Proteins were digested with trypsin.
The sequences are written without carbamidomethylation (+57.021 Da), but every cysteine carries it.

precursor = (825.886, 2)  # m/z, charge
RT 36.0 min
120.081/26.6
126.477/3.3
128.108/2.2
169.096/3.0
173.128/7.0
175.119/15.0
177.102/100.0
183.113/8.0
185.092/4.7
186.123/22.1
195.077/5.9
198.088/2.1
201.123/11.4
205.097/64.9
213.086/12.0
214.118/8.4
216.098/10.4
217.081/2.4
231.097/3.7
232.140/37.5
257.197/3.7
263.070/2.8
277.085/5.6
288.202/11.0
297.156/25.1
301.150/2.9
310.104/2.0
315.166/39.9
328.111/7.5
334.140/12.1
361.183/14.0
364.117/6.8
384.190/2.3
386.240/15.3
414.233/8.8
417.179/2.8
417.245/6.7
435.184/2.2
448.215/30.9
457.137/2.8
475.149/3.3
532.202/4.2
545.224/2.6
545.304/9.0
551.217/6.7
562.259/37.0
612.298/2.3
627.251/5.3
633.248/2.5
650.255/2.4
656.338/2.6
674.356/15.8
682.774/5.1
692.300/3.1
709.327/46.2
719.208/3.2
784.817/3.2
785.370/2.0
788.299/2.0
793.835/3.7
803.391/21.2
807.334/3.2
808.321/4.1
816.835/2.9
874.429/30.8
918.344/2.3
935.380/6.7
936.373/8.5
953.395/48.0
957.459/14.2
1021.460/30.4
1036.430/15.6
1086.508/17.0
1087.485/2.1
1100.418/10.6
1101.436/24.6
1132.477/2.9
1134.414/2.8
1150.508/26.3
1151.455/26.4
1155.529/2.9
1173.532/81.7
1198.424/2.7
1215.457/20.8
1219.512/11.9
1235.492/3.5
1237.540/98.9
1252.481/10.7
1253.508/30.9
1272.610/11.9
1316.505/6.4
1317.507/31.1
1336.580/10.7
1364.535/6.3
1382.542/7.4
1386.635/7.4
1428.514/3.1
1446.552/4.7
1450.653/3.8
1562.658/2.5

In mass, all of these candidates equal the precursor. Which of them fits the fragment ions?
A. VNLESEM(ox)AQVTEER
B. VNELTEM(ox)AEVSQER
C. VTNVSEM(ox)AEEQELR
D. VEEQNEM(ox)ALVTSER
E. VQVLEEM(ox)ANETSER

Select C (VTNVSEM(ox)AEEQELR). Count of matched b and y ions: 2 for A, 2 for B, 15 for C, 1 for D and 2 for E.

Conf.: 0.99
Fragment matches:
173.128	a2
175.119	y1
183.113	b2-H2O
201.123	b2
288.202	y2
297.156	b3-H2O
301.150	int. NVS
315.166	b3
364.117	int. SEM(ox)
386.240	a4
414.233	b4
417.245	y3
545.304	y4
612.298	b6-H2O
656.338	y5-H2O
674.356	y5
785.370	y6-H2O
803.391	y6
874.429	y7
957.459	y8-CH4SO
1021.460	y8
1086.508	y9-CH4SO
1132.477	y9-H2O
1150.508	y9
1173.532	y10-CH4SO
1219.512	y10-H2O
1237.540	y10
1272.610	y11-CH4SO
1336.580	y11
1450.653	y12
Likely interfering peptide: GFETDM(ox)EDFNSEGR, 2+, precursor 825.32. Ions: b2 205.097, y2 232.140, b3 334.140, y3 361.183, b4 435.184, y4 448.215, y5 562.259, y6 709.327, y8 953.395, y10 1215.457, y11 1316.505